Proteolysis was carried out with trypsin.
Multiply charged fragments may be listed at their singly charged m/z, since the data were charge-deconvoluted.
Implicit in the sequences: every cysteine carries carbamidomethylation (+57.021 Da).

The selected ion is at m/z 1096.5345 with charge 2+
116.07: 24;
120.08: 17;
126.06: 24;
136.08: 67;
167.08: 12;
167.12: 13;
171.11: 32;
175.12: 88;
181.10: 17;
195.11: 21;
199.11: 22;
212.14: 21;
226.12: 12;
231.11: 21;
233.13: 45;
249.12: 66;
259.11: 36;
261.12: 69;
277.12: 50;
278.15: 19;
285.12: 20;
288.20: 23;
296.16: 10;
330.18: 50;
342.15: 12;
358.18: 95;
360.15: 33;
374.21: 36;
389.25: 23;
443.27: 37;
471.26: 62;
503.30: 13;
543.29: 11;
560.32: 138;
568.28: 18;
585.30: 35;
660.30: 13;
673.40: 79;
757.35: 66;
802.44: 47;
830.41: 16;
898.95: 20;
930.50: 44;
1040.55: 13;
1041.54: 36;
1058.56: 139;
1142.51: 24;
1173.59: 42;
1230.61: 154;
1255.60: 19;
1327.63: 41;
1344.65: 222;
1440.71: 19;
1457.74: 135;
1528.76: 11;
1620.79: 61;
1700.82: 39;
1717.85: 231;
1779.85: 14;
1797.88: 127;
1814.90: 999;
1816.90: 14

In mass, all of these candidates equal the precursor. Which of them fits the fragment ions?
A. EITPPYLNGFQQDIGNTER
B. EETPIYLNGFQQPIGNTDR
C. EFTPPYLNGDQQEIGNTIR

Answer: C, EFTPPYLNGDQQEIGNTIR. For the b and y ions, the match counts are 1 for A, 1 for B and 17 for C.

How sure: secure
Interpreted peaks: immonium F = 120.08; immonium Y = 136.08; int(PP-CO) = 167.12; int(IG) = 171.11; y1 = 175.12; int(TP-H2O) = 181.10; int(PP) = 195.11; int(TP) = 199.11; int(PY-CO) = 233.13; a2 = 249.12; b2-H2O = 259.11; int(PY) = 261.12; b2 = 277.12; int(TPP-H2O) = 278.15; y2 = 288.20; int(TPP) = 296.16; int(PPY) = 358.18; b3-H2O = 360.15; int(PYL) = 374.21; y3 = 389.25; int(PPYL) = 471.26; y4 = 503.30; y5-NH3 = 543.29; y5 = 560.32; int(PPYLN) = 585.30; int(PYLNGD) = 660.30; y6 = 673.40; y7 = 802.44; b7-H2O = 830.41; y16-H2O++ = 898.95; y8 = 930.50; y9-H2O = 1040.55; y9-NH3 = 1041.54; y9 = 1058.56; y10 = 1173.59; y11 = 1230.61; y12-NH3 = 1327.63; y12 = 1344.65; y13-NH3 = 1440.71; y13 = 1457.74; y14 = 1620.79; y15-NH3 = 1700.82; y15 = 1717.85; y16-NH3 = 1797.88; y16 = 1814.90